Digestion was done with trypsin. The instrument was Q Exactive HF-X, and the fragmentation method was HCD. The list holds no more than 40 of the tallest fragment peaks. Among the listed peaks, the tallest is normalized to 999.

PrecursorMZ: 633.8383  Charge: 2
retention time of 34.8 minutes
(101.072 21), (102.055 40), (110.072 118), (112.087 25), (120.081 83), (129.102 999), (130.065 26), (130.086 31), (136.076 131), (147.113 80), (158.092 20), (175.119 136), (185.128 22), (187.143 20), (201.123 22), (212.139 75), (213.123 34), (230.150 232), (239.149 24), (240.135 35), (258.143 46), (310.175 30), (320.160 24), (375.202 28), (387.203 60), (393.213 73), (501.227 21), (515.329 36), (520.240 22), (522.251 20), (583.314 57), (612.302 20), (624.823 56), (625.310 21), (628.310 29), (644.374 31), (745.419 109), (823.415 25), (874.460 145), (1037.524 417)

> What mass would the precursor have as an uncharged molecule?
Take the m/z, subtract 1.00728, multiply what remains by 2, and you get 1265.662 Da.

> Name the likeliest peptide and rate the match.
TKYETELNLR
How sure: near certain, 99%

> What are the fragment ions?
102.06 immonium E, 112.09 immonium R-NH3, 136.08 immonium Y, 158.09 y1-NH3, 175.12 y1, 212.14 b2-H2O, 213.12 b2-NH3, 230.15 b2, 375.20 b3-H2O, 393.21 b3, 515.33 y4, 522.25 b4, 583.31 y9++, 644.37 y5, 745.42 y6, 874.46 y7, 1037.52 y8

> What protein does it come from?
Keratin, type I cytoskeletal 14 (KRT14, P02533), residues 202 to 211.

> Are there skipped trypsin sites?
Yes: after K2 (1 in all).

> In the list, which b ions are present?
b2, b3 and b4.

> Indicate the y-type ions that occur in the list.
y1, y4, y5, y6, y7, y8 and y9.